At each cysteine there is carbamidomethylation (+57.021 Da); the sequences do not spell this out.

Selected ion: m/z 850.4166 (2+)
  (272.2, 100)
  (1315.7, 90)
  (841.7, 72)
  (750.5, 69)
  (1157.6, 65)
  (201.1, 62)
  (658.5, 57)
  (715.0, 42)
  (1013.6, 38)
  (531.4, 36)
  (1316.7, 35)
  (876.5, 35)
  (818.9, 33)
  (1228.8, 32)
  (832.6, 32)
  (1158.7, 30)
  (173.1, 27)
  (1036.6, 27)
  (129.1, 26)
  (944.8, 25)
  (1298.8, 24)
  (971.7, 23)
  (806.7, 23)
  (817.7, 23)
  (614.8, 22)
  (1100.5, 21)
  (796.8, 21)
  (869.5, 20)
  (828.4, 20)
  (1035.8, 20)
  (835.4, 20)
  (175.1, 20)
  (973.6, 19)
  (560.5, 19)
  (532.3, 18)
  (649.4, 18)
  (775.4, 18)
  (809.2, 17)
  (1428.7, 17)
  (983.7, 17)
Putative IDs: {"SLALSAGSHTEDENLR": "99%"}
Modifications: none | Monoisotopic mass: 1698.8173 Da | Matched intensity: 72% | Backbone bonds with an ion: 12 of 15 | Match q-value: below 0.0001 | Source protein: Uncharacterized protein (TGME49_272155, S8GJ81) | Species: Toxoplasma gondii | Neutral mass: 1698.819 Da
Assignments:
b3: 272.2
y12: 1315.7
prec-H2O^2: 841.7
y14^2: 750.5
y10: 1157.6
b2: 201.1
y12^2: 658.5
y13^2: 715.0
y8: 1013.6
y4: 531.4
y12 M+1: 1316.7
y7: 876.5
y11: 1228.8
y10 M+1: 1158.7
a2: 173.1
b11-H2O: 1036.6
b13: 1298.8
y11^2: 614.8
y9: 1100.5
y1: 175.1
y12-H2O^2: 649.4
y6: 775.4
y13: 1428.7

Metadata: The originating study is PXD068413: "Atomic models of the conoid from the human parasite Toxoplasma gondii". The sample was taken from Toxoplasma gondii. Digestion protease: trypsin. The mass spectrometer was Orbitrap Eclipse. Fragment m/z values are accurate only to about 0.5.